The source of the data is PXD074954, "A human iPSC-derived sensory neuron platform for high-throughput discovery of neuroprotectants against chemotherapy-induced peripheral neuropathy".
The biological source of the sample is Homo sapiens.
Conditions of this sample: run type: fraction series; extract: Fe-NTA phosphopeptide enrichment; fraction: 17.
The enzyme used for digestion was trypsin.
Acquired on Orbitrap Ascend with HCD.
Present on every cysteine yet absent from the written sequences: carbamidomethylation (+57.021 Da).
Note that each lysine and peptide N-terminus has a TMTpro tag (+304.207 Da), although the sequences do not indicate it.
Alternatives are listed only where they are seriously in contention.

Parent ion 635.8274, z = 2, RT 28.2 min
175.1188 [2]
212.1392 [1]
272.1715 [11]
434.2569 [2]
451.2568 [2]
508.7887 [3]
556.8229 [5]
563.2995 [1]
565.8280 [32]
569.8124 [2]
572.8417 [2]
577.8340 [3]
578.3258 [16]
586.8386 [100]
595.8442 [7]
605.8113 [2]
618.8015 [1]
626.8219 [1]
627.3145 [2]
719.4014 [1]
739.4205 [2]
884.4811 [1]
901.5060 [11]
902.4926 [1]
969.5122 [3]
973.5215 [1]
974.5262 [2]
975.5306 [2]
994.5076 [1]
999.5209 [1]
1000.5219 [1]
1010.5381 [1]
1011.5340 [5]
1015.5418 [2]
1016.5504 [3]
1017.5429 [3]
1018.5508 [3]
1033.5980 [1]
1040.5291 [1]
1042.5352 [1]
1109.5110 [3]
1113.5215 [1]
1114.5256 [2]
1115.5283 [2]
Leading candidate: EERLS[Phospho]PR [very strong, 99%]
PTMs: phosphorylation on S5
Molecular formula: C44[13C]7H89N14[15N]2O19P
Precursor mass error: -0.0 ppm
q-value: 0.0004
Neutral mass: 1269.640 Da
Labelled peaks:
175.1188 [2] y1
212.1392 [1] ?
272.1715 [11] y2
434.2569 [2] b1
451.2568 [2] b5-H3PO4++
508.7887 [3] ?
556.8229 [5] ?
563.2995 [1] b2
565.8280 [32] ?
569.8124 [2] ?
572.8417 [2] ?
577.8340 [3] ?
578.3258 [16] ?
586.8386 [100] precursor-H3PO4++
595.8442 [7] ?
605.8113 [2] ?
618.8015 [1] ?
626.8219 [1] precursor-H2O++
627.3145 [2] precursor-NH3++
719.4014 [1] b3
739.4205 [2] y6-H3PO4
884.4811 [1] ?
901.5060 [11] b5-H3PO4
902.4926 [1] ?
969.5122 [3] ?
973.5215 [1] ?
974.5262 [2] ?
975.5306 [2] ?
994.5076 [1] ?
999.5209 [1] ?
1000.5219 [1] ?
1010.5381 [1] ?
1011.5340 [5] ?
1015.5418 [2] ?
1016.5504 [3] ?
1017.5429 [3] ?
1018.5508 [3] ?
1033.5980 [1] ?
1040.5291 [1] ?
1042.5352 [1] ?
1109.5110 [3] ?
1113.5215 [1] ?
1114.5256 [2] ?
1115.5283 [2] ?